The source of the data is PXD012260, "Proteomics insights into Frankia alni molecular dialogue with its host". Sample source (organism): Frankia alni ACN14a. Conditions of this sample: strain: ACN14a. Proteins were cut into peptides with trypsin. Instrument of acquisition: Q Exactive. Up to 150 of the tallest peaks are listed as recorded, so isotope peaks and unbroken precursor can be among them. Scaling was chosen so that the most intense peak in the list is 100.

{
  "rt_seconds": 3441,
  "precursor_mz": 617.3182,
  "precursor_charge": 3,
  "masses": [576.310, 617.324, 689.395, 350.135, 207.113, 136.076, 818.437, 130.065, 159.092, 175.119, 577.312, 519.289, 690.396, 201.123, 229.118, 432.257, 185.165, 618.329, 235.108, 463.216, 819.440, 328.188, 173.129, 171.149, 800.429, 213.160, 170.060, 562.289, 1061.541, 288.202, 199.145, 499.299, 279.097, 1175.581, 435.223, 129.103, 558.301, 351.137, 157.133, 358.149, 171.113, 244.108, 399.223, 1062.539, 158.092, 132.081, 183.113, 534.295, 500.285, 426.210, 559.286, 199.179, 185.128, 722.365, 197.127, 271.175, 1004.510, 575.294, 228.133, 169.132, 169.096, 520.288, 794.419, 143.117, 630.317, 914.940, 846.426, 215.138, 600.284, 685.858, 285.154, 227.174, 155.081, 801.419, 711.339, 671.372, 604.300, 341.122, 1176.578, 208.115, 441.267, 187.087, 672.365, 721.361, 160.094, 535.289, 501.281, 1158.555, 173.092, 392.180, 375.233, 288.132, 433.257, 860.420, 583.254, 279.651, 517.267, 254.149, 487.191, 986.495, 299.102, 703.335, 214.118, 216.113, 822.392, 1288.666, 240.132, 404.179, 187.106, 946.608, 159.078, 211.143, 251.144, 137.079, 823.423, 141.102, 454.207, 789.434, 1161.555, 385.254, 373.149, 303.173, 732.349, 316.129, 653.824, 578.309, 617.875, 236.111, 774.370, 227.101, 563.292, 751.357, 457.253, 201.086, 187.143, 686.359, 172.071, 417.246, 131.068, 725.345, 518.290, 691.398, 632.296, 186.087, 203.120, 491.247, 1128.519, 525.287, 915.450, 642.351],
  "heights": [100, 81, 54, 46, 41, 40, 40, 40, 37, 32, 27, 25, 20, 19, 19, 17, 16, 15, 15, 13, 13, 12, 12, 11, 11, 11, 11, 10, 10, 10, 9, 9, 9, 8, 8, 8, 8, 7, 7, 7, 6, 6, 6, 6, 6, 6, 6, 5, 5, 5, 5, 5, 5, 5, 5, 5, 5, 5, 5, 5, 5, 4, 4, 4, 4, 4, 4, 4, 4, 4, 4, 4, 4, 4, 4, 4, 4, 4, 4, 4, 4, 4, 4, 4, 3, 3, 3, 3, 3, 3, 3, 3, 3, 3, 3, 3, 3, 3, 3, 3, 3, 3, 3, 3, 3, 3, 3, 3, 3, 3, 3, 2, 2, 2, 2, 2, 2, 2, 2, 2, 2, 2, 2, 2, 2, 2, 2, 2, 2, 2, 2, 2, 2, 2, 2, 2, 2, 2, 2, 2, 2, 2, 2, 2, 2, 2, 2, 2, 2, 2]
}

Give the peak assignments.
y1 175.119
y2 288.202
y3 375.233
y4 432.257
y5 519.289
y6 576.310
y7 689.395
y8 818.437
y9 1004.510
y10 1061.541
y11 1175.581
y12 1288.666
b2 235.108
b3 350.135
b4 463.216
b5 562.289
b10 1161.555
y1-17 158.092
y2-17 271.175
y5-18 501.281
y5-18(2+) 251.144
y6-18 558.301
y6-17 559.286
y6-18(2+) 279.651
y7-17 672.365
y8-18 800.429
y11-17 1158.555
y13-17(2+) 685.858
a2 207.113
a4 435.223
a5 534.295
precursor(3+) 617.324
internal LG-28 143.117
internal LG 171.113
internal NG 172.071
internal SI-28 173.129
internal SI-18 183.113
internal LV-28 185.165
internal SI 201.123
internal LV 213.160
internal GW-28 216.113
internal LN 228.133
internal DL 229.118
internal GW 244.108
internal YD 279.097
internal LNG 285.154
internal WE-28 288.132
internal WE 316.129
internal DLV 328.188
internal NGW 358.149
internal GWE 373.149
internal YDL 392.180
internal NGWE 487.191
internal YDLV 491.247
imm(Y) 136.076
imm(W) 159.092
imm(Y) 13C 137.079
imm(W) 13C 160.094
a2 13C 208.115
b2 13C 236.111
b3 13C 351.137
y4 13C 433.257
y5 13C 520.288
b5 13C 563.292
y6 13C 577.312
y13-17(2+) 13C 686.359
y7 13C 690.396
y7 13C2 691.398
y8 13C 819.440
y10 13C 1062.539
y11 13C 1176.578

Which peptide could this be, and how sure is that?
AYDLVLNGWELGSGSIR (0.99)

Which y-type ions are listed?
y1, y2, y3, y4, y5, y6, y7, y8, y9, y10, y11 and y12.

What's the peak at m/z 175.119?
It is y1 at m/z 175.119: the last residue (R), charge 1+.

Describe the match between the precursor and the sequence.
theoretical_mz=617.3196; error=-2.3 ppm.